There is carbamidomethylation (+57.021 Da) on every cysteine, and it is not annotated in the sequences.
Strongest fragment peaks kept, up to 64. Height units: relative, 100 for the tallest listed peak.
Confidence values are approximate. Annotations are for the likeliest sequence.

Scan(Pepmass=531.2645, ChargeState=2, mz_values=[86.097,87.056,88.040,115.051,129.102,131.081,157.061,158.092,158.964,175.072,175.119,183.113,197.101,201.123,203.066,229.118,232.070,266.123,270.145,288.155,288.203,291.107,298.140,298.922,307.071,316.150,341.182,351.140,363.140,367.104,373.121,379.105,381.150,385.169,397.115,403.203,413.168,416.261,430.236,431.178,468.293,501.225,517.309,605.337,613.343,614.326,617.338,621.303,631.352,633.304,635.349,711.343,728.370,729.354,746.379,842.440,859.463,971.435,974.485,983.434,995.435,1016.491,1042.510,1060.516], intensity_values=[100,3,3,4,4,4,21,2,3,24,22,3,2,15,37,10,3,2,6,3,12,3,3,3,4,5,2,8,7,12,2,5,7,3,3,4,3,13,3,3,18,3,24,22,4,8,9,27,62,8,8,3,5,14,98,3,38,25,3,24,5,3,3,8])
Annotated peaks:
ion	m/z
y1+ +R	175.119
y2+ +I	288.203
y3+ +Q	416.261
y4+ +T	517.309
y5+ +N	631.352
y6+ +D	746.379
y7+ +L	859.463
y7++	430.236
y8+ +D	974.485
b2+ +SD	203.066
b3+ +L	316.150
b4+ +D	431.178
y1-NH3+	158.092
y5-H2O+	613.343
y5-NH3+	614.326
y6-H2O+	728.370
y6-NH3+	729.354
y7-NH3+	842.440
b3-H2O+	298.140
b4-H2O+	413.168
a2+	175.072
a3+	288.155
internal-DL-CO	201.123
internal-DL	229.118
imm L/I	86.097
imm N	87.056
imm D	88.040
Rank 1: SDLDNTQIR [0.99]
Precursor mass error: -0.4 ppm | Backbone bonds with an ion: 8 of 8 | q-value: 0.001 | From protein: Putative Surface associated S-layer protein (NCAV_0187, A0A2K5AP30) | Protein positions: 678-686 | Precursor neutral mass: 1060.514 Da | Order not fixed by the main ion series: none

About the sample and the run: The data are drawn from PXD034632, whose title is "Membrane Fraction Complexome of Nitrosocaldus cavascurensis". Material from Candidatus Nitrosocaldus cavascurensis was analysed. Recorded for this sample: material: cell membrane fraction; medium: freshwater medium with 1 mM ammonium chloride and 1 mM pyruvate; setting: bioreactor batch culture at 68 °C, pH 7.0; extract: n-dodecyl-beta-D-maltoside solubilized membrane proteins, blue-native PAGE gel bands. Cleaved with trypsin. Instrument used: Q Exactive HF. Fragment m/z values are singly charged equivalents where a charge could be assigned, and as recorded otherwise.